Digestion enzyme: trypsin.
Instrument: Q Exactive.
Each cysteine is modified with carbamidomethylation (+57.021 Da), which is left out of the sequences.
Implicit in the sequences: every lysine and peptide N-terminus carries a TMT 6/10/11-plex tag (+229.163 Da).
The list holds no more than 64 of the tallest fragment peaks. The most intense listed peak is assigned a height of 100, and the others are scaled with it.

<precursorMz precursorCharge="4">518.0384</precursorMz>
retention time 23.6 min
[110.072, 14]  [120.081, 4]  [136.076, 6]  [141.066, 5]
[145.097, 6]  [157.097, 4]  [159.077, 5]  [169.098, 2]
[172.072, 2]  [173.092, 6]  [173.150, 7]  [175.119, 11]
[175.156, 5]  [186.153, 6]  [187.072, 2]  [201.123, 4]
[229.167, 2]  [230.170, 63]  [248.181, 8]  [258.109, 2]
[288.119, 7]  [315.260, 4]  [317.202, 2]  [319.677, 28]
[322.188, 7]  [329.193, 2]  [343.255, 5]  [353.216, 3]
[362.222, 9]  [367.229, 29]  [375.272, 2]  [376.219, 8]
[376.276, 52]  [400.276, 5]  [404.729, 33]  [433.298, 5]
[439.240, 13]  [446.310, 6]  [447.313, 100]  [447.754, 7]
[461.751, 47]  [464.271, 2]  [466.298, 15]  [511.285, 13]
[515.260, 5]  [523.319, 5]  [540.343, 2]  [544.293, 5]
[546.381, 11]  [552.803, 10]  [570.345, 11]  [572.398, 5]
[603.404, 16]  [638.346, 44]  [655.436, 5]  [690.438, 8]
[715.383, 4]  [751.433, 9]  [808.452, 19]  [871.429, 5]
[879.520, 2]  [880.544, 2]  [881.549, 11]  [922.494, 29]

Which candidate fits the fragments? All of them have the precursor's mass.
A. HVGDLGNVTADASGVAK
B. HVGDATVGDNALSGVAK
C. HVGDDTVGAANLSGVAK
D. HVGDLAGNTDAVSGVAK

Chosen: A (HVGDLGNVTADASGVAK). How many b and y ions does each candidate match? 17 for A, 10 for B, 10 for C and 12 for D.

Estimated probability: 0.99
Labelled peaks:
376.276 y1
447.313 y2
546.381 y3
603.404 y4
690.438 y5
367.229 b1
466.298 b2
523.319 b3
638.346 b4
319.677 b4++
751.433 b5
376.219 b5++
808.452 b6
404.729 b6++
922.494 b7
461.751 b7++
511.285 b8++
552.803 b9-H2O++
141.066 internal AS-H2O
145.097 internal TA-CO
157.097 internal VG
159.077 internal AS
172.072 internal GN
173.092 internal TA
187.072 internal AD
201.123 internal VT
258.109 internal ADA
288.119 internal TAD
110.072 imm H
230.170 whole tag